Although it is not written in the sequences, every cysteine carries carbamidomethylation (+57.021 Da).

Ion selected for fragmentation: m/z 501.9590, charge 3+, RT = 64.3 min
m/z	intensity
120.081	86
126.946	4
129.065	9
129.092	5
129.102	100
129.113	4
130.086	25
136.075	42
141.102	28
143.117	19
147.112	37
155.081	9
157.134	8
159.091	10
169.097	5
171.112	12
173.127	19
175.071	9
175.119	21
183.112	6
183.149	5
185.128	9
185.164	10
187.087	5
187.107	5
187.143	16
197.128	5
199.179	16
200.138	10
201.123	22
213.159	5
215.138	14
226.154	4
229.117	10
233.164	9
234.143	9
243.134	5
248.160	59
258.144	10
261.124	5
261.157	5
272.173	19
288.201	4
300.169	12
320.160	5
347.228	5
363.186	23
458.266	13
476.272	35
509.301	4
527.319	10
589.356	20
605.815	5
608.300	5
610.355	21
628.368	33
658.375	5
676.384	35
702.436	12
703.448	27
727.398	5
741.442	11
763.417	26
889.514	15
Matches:
  DGIKLTLSSLIDTK: 99%
Calculated monoisotopic mass: 1502.8556 Da | Error: -0.3 ppm | Matched intensity: 45% | Bonds covered: 9 of 13 | From protein: Voltage-dependent anion-selective channel protein 2 (VDAC2, A0A2B4RHR9) | Location: 270-283 | Precursor neutral mass: 1502.855 Da | Order taken from the database: D1-L5
Fragment ions: y1-H2O = 129.102; y1-NH3 = 130.086; y1 = 147.112; y2 = 248.160; a3 = 258.144; y3 = 363.186; b9++ = 458.266; y4 = 476.272; b5-H2O = 509.301; b5 = 527.319; y5 = 589.356; b6-H2O = 610.355; b6 = 628.368; y6-H2O = 658.375; y6 = 676.384; b7 = 741.442; y7 = 763.417

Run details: Species of origin: Stylophora pistillata. The sample: material: whole body tissue; treatment: seawater pCO2 ~940 ppm; time: 62 days; medium: seawater at 28 C; method: Q Exactive HF, label-free. Enzyme: trypsin. Note that fragmentation was by HCD.